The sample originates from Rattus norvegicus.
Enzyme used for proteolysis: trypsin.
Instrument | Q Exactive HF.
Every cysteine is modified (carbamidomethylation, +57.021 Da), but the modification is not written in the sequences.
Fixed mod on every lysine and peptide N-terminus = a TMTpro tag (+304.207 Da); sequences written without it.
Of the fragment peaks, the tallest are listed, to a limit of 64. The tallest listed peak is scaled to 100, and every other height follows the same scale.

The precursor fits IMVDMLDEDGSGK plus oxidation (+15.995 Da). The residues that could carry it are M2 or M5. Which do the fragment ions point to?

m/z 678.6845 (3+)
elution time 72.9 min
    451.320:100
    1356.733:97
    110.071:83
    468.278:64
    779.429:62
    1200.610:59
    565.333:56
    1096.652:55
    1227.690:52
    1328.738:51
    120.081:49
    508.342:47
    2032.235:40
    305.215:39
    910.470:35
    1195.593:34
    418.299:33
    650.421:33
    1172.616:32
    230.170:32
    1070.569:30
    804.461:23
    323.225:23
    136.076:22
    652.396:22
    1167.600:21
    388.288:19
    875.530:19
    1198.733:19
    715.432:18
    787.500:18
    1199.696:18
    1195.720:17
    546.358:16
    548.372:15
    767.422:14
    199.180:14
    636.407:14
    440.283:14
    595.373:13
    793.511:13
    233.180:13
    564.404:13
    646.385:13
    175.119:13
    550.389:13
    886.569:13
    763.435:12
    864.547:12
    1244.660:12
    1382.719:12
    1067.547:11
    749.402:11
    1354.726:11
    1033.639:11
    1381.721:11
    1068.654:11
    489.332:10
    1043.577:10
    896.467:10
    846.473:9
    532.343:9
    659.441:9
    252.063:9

It is on M2, making the peptide IM(+15.99)VDMLDEDGSGK. Placement on M2 fits b2+ at 565.333 and b4+ at 779.429; placement on M5 does not.

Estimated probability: 99%
Peak identities:
  451.320 y1+
  779.429 b4+
  565.333 b2+
  508.342 y2+
  305.215 whole tag
  910.470 b5+
  418.299 b1+
  652.396 y4+
  715.432 b4-CH4SO+
  767.422 y5+
  636.407 a3+
  595.373 y3+
  896.467 y6+
  846.473 b5-CH4SO+